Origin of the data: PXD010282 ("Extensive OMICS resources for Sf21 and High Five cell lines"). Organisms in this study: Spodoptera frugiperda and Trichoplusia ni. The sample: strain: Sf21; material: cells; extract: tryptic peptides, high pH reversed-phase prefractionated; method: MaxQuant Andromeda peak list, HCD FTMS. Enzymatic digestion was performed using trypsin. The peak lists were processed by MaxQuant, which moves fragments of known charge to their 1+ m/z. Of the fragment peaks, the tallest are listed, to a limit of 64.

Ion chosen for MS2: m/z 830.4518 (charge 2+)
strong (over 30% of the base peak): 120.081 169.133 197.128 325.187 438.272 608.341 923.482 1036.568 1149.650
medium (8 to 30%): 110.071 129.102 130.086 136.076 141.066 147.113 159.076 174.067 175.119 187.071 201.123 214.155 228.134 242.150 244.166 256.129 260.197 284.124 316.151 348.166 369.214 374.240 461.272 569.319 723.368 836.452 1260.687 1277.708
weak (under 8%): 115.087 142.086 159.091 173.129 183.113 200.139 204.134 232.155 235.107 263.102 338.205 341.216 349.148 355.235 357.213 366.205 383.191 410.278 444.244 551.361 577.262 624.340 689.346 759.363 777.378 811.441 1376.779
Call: GEPVQLLSIDFSNLK
Match probability: 99%
Molecular formula: C75H122N18O24
Theoretical neutral mass: 1658.8879 Da
Share of listed intensity explained: 83%
Precursor neutral mass: 1658.889 Da
What each peak is: 147.11: y1; 260.20: y2; 374.24: y3; 461.27: y4; 608.34: y5; 723.37: y6; 836.45: y7; 923.48: y8; 1036.57: y9; 1149.65: y10; 1277.71: y11; 1376.78: y12; 187.07: b2; 284.12: b3; 383.19: b4; 624.34: b6; 129.10: y1-H2O; 130.09: y1-NH3; 357.21: y3-NH3; 444.24: y4-NH3; 1260.69: y11-NH3; 159.08: a2; 256.13: a3; 169.13: internal PV-CO; 173.13: internal LS-CO; 183.11: internal LS-H2O; 197.13: internal PV; 200.14: internal VQ-CO; 201.12: internal LS; 214.16: internal QL-CO; 228.13: internal VQ; 235.11: internal FS; 242.15: internal QL; 263.10: internal DF; 316.15: internal SID; 325.19: internal PVQ; 341.22: internal VQL; 349.15: internal FSN; 355.24: internal QLL; 438.27: internal PVQL; 120.08: imm F